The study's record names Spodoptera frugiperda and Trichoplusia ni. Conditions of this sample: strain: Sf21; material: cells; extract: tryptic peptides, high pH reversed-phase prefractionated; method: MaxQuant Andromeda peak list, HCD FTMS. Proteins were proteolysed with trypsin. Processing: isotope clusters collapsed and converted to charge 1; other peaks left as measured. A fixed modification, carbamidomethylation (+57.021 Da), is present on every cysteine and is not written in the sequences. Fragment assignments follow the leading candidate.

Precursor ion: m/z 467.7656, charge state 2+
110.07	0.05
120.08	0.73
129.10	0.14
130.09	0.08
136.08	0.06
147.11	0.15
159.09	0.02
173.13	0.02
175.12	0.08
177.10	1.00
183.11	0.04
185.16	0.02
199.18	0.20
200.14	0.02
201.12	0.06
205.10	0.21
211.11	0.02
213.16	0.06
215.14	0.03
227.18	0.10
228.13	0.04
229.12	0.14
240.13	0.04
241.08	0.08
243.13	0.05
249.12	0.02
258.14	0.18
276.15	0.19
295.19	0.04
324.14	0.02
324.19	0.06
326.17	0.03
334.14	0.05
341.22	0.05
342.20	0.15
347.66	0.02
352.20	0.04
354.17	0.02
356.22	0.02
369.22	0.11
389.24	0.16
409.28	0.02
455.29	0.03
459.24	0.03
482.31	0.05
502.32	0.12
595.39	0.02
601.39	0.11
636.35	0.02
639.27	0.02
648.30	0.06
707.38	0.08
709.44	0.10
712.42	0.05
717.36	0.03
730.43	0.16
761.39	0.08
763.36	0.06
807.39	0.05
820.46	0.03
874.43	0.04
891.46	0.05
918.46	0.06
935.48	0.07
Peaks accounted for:
y1	147.11
y2	276.15
y3	389.24
y4	502.32
y5	601.39
y6	730.43
b2	205.10
b3	334.14
y1-H2O	129.10
y1-NH3	130.09
y2-H2O	258.14
y6-H2O	712.42
a2	177.10
internal VL-CO	185.16
internal LI-CO	199.18
internal EV-CO	201.12
internal EV-H2O	211.11
internal VL	213.16
internal IE-CO	215.14
internal LI	227.18
internal EV	229.12
internal IE	243.13
internal EVL-H2O	324.19
internal EVL	342.20
internal LIE	356.22
internal EVLI	455.29
imm. F	120.08
Matches: {"GFEVLIEK": 0.99}
PTMs: none; Calculated mass: 933.5171 Da; Precursor error: -0.5 ppm; Share of listed intensity explained: 72%; Bonds covered: 6 of 7; Stretches of unproven order: G1-F2